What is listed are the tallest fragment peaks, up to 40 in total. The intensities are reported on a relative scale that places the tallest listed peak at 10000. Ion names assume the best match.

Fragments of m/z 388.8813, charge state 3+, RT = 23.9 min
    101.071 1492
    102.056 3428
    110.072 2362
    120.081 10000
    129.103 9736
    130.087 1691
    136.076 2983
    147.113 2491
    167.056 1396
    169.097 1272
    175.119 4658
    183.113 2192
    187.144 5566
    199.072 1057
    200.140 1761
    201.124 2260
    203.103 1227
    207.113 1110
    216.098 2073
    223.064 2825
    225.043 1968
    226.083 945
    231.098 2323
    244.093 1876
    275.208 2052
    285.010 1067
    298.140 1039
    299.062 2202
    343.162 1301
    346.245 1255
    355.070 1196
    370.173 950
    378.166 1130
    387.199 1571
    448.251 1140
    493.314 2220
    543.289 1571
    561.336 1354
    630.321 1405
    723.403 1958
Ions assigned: 147.113 = y(1)+ +K, 275.208 = y(2)+ +K, 346.245 = y(3)+ +A, 493.314 = y(4)+ +F, 723.403 = y(6)+ +TE, 343.162 = b(3)+ +VNE, 129.103 = y(1)-H2O+, 130.087 = y(1)-NH3+, 378.166 = internal TEF, 102.056 = E immonium, 120.081 = F immonium
Leading candidate: VNEVTEFAKK
Posterior probability: 0.99
Formula: C52H85N13O17
Calculated monoisotopic mass: 1163.6186 Da
Intensity explained: 40%
Cleavages seen: 6 of 9
Protein: Albumin (ALB, P35747)
Position in protein: 67-76
Peptide ends: one end was not made by the enzyme

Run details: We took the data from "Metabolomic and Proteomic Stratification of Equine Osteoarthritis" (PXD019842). Origin (species): Equus caballus. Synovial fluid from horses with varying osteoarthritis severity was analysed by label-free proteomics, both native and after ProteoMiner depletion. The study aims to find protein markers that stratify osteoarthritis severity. Conditions of this sample: material: synovial fluid; extract: native (no depletion). Protein cleavage by trypsin. MS used: Q Exactive.